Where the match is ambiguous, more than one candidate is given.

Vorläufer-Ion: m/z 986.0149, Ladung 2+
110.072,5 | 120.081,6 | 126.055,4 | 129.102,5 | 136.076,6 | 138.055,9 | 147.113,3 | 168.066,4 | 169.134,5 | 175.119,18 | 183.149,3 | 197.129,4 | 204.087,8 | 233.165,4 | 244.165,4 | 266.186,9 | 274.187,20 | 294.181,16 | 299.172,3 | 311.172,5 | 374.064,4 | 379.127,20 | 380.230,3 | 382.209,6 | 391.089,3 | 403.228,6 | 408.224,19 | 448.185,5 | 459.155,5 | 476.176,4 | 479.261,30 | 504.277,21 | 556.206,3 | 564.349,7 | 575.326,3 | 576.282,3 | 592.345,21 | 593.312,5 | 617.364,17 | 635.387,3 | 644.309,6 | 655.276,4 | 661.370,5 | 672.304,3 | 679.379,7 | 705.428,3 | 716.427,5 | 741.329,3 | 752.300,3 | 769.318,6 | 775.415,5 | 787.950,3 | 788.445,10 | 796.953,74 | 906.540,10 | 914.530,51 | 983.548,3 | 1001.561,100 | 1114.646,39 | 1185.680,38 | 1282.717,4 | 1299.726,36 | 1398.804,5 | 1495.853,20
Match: LC(+47.98)NPPVNAISPTVITEVR (prob. 0.85)
Calculated monoisotopic mass: 1970.0143 Da | Precursor error: +0.5 ppm | Matched intensity: 82% | Backbone bonds with an ion: 14 of 17 | Source protein: Peroxisomal bifunctional enzyme (Ehhadh, Q9DBM2) | Location: 16-33 | Taxon: Mus musculus
Peak labels: y1 175.119; y2 274.187; y3 403.228; y4 504.277; y5 617.364; y6 716.427; y8 914.530; y9 1001.561; y10 1114.646; y11 1185.680; y12 1299.726; y13 1398.804; y14 1495.853; y15^2 796.953; b3 379.127; b4 476.176; b6 672.304; y9-18 983.548; y15-18^2 787.950; y15-17^2 788.445; b4-17 459.155; b5-17 556.206; b6-17 655.276; b7-17 769.318; a4 448.185; a6 644.309; int. PV-28 169.134; int. PV 197.129; int. PPV 294.181; int. NAI 299.172; int. PVN 311.172; int. PVNA 382.209; int. NPPV 408.224; int. PPVNA 479.261; int. PPVNAI 592.345

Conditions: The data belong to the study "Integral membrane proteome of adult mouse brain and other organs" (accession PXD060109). Species of origin: Mus musculus. Protease for the digest: trypsin.